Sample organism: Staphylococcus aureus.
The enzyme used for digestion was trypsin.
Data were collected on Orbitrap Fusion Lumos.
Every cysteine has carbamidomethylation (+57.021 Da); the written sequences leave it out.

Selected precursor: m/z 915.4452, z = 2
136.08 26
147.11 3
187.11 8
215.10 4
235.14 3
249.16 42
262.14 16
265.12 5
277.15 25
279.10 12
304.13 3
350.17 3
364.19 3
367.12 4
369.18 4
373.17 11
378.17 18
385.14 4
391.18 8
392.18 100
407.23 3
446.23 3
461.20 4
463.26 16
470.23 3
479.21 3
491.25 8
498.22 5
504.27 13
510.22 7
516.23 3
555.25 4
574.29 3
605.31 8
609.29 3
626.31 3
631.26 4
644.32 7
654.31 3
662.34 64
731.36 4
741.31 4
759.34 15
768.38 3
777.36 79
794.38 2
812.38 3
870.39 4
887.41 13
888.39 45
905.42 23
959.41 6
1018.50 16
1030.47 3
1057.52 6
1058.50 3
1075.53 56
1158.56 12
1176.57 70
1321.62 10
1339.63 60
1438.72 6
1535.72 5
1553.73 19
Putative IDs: {"LYDVYTGIQN[+0.9840]GTLEDK": "99%"}
PTMs: deamidation on N10; Chemical formula: C81H124N18O30; Calculated mass: 1828.8731 Da; Precursor error: +1.5 ppm; Cleavages seen: 14 of 15; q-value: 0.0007; Neutral mass: 1828.876 Da
Fragment assignments:
mz,ion
147.11,y1
262.14,y2
391.18,y3
504.27,y4
605.31,y5
662.34,y6
777.36,y7
905.42,y8
1018.50,y9
1075.53,y10
1176.57,y11
1339.63,y12
1438.72,y13
1553.73,y14
277.15,b2
392.18,b3
491.25,b4
654.31,b5
812.38,b7
373.17,y3-H2O
887.41,y8-H2O
888.39,y8-NH3
1057.52,y10-H2O
1058.50,y10-NH3
1158.56,y11-H2O
1321.62,y12-H2O
1535.72,y14-H2O
794.38,b7-H2O
249.16,a2
364.19,a3
463.26,a4
187.11,int(DV-CO)
215.10,int(DV)
265.12,int(YT)
279.10,int(YD)
378.17,int(YDV)
479.21,int(DVYT)
136.08,immonium Y